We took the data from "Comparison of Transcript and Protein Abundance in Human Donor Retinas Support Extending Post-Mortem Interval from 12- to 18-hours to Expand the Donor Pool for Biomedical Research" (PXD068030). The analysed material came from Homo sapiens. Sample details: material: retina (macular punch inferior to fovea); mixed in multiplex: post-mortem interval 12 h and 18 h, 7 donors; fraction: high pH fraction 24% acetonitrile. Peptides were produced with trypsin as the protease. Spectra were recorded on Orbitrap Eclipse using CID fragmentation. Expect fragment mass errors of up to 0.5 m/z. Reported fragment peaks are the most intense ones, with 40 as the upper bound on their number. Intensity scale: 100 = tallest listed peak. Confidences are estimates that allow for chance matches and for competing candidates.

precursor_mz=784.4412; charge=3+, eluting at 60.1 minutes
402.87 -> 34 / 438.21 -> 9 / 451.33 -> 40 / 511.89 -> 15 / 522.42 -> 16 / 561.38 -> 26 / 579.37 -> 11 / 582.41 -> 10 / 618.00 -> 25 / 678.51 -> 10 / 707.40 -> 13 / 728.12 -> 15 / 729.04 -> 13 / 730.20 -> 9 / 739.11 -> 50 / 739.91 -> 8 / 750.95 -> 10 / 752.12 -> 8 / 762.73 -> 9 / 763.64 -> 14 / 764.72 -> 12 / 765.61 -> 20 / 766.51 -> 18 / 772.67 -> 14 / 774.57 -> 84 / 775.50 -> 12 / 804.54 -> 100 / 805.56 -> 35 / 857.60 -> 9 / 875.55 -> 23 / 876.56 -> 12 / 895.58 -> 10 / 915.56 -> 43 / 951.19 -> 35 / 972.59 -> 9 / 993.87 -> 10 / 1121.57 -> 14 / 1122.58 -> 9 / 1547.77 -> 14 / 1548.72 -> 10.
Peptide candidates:
#1 [TMTpro]-LSSTEEAVLNQAPQQK[TMTpro] (confidence 0.99)
PTMs: a TMTpro tag on the N-terminus and a TMTpro tag on K16 | Molecular formula: C89[13C]14H173N23[15N]4O34 | Calculated mass: 2350.2989 Da | Precursor error: +1.2 ppm | Explained intensity: 69% | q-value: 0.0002 | Taxon: Homo sapiens | Observed mass: 2350.302 Da
Annotation: 804.54 [y_4]; 774.57 [b_12(2+)]; 739.11 [b_11(2+)]; 451.33 [y_1]; 805.56 [y_4 M+1]; 951.19 [b_15(2+)]; 402.87 [y_4(2+)]; 561.38 [b_8(2+) or y_2-H2O]; 618.00 [b_9(2+)]; 875.55 [y_5]; 765.61 [y_11(2+) or b_12-H2O(2+)]; 511.89 [b_7(2+)]; 1121.57 [b_8]; 1547.77 [b_12]; 707.40 [y_3]; 876.56 [y_5 M+1]; 579.37 [y_2]; 1548.72 [b_12 M+1]; 438.21 [y_5(2+)]; 1122.58 [b_8 M+1]